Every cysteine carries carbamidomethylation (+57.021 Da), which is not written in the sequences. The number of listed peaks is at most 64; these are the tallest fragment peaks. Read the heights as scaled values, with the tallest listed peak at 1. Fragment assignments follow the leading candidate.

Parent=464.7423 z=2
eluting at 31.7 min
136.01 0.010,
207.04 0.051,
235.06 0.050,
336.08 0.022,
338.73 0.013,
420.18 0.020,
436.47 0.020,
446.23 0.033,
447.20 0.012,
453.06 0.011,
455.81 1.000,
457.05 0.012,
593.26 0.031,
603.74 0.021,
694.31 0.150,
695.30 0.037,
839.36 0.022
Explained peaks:
455.81 → p-H2O^2+
694.31 → y6
207.04 → a2
235.06 → b2
695.30 → y6 isotope
446.23 → y4
336.08 → b3
447.20 → y4 isotope
136.01 → imm Y
ID: AYTFKVEA
Match confidence: high
Modifications: none; Formula: C44H65N9O13; Calculated mass: 927.4702 Da; Precursor error: -0.1 ppm; Share of listed intensity explained: 90%; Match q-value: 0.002; Stretches of unproven order: A1-Y2, K5-A8

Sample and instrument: Mass spectrometer Orbitrap Fusion ETD, fragmentation CID. Fragments were measured at unit resolution, so match them within 0.5 m/z. Origin: chemical peptide synthesis.